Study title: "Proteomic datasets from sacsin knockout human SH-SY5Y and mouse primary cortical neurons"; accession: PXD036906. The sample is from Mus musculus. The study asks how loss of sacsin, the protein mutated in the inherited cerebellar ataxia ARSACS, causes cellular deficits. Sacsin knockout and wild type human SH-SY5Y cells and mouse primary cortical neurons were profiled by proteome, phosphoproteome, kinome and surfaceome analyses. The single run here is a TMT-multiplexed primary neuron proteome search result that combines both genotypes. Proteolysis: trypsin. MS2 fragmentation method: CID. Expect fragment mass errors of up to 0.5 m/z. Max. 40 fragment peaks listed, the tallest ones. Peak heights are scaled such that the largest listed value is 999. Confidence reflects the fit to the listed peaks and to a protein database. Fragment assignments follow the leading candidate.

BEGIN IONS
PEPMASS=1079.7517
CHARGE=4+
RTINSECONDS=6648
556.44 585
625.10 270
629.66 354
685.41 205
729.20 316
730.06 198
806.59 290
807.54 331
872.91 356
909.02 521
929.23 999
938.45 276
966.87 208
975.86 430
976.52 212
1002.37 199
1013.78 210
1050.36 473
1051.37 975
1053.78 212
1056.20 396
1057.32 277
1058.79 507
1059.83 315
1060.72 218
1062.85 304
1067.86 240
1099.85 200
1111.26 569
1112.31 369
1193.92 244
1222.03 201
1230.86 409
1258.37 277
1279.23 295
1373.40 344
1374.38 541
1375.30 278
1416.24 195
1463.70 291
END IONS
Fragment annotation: y5 (625.10) | y10^2 (629.66) | b11^2 (685.41) | b5 (729.20) | y16^2 (909.02) | y18^2 (1002.37) | b17^2 or y19-H2O^2 (1050.36) | b18^2 or y20-H2O^2 (1099.85) | y9 (1111.26) | y9 iso1 (1112.31) | y22^2 (1230.86) | y10 (1258.37) | b22^2 (1279.23) | y11 (1373.40)
Peptide candidates:
1. (+229.16)-SLGQNPTEAELQDMINEVDADGN(+0.98)GTIDFPEFLTM(+15.99)MAR | 0.35
2. (+229.16)-SLGQNPTEAELQDMINEVDADGN(+0.98)GTIDFPEFLTMM(+15.99)AR | 0.35
Positional isomers that this scan does not fully resolve.
Observed mass: 4314.978 Da